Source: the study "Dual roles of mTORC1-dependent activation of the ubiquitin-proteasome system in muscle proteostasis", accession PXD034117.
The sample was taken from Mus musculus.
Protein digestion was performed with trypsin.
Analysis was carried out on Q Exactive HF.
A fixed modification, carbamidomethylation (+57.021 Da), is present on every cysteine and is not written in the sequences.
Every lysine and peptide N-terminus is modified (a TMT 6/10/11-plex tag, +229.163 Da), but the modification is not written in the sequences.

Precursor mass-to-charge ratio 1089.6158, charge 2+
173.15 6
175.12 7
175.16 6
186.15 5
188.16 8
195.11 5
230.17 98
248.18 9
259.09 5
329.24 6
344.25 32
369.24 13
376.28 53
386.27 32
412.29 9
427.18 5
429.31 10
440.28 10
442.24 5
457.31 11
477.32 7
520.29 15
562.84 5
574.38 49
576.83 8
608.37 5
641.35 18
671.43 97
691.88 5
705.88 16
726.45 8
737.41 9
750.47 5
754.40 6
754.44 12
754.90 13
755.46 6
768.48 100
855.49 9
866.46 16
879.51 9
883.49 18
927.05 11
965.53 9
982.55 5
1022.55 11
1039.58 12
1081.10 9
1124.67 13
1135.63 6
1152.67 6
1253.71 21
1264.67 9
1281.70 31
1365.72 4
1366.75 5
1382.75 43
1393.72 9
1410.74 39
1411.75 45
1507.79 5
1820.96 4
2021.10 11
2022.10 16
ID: RAPAEEVGIEEPPPTK
Confidence in the match: high
Alternative assignments: none
Chemical formula: C91[13C]8H162N22[15N]2O30 | Mass error: +3.3 ppm | Intensity explained: 83% | Backbone bonds with an ion: 13 of 15 | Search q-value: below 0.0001 | Protein: Titin (Ttn, A2ASS6) | Neutral mass: 2177.217 Da | Residues the ladder does not order: P3-E5
Marked peaks: int PP at 195.11, tag ion at 230.17, int EE at 259.09, y1 at 376.28, b1 at 386.27, int PAEE at 427.18, a2 at 429.31, b2-NH3 at 440.28, b2 at 457.31, y2 at 477.32, b8++ at 520.29, y3 at 574.38, b9++ at 576.83, b4-NH3 at 608.37, b10++ at 641.35, y4 at 671.43, b11++ at 705.88, a5 at 726.45, b5-NH3 at 737.41, y5-H2O at 750.47, b12++ at 754.40, b5 at 754.44, y5 at 768.48, a6 at 855.49, b6-NH3 at 866.46, y6-H2O at 879.51, b6 at 883.49, b7-NH3 at 965.53, b7 at 982.55, b8-NH3 at 1022.55, b8 at 1039.58, prec-NH3++ at 1081.10, a9 at 1124.67, b9-NH3 at 1135.63, b9 at 1152.67, a10 at 1253.71, b10-NH3 at 1264.67, b10 at 1281.70, a11 at 1382.75, b11-NH3 at 1393.72, b11 at 1410.74, b11 iso1 at 1411.75, b12 at 1507.79